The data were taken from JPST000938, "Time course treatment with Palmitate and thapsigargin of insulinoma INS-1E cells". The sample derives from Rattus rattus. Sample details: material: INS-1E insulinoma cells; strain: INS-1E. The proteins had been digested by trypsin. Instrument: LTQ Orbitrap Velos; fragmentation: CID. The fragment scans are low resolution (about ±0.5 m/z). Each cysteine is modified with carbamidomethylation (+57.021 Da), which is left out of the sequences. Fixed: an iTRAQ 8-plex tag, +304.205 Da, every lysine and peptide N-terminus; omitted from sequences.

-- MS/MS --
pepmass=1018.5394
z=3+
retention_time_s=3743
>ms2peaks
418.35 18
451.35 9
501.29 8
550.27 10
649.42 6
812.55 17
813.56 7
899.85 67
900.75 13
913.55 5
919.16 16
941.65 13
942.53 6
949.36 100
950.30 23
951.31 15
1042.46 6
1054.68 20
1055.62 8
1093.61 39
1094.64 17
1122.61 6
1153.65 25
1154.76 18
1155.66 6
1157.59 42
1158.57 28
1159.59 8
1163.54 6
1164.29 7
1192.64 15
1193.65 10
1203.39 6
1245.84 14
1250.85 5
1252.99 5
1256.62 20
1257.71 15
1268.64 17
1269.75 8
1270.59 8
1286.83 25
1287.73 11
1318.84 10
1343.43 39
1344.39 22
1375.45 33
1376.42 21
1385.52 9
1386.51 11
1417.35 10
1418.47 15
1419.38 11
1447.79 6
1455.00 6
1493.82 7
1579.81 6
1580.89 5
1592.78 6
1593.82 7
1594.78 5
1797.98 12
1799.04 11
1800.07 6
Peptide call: LM[+15.9949]YGQEDVPKDVLEYVVFER
Chance of being right: 0.99
Runners-up: none found
Mods: oxidation on M2 | Formula: C125[13C]14H217N31[15N]2O41S | Error: -2.5 ppm | Explained intensity: 56% | Backbone bonds with an ion: 15 of 19 | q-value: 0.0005 | Order taken from the database: M2-Y3, G4-Q5, P9-K10, E19-R20
What each peak is: y3 (451.35), y4 (550.27), y5 (649.42), y6 (812.55), y7 (941.65), y8 (1054.68), y9 (1153.65), y10 (1268.64), y12 (1797.98), y12(2+) (899.85), y13(2+) (949.36), y17(2+) (1163.54), y19(2+) (1318.84), b1 (418.35), b5 (913.55), b6 (1042.46), b7 (1157.59), b8 (1256.62), b15(2+) (1203.39), b16(2+) (1252.99), b18(2+) (1375.45), y6 isotope (813.56), y7 isotope (942.53), y8 isotope (1055.62), y9 isotope (1154.76), b7 isotope (1158.57), b8 isotope (1257.71), y10 isotope (1269.75), y12 isotope (1799.04)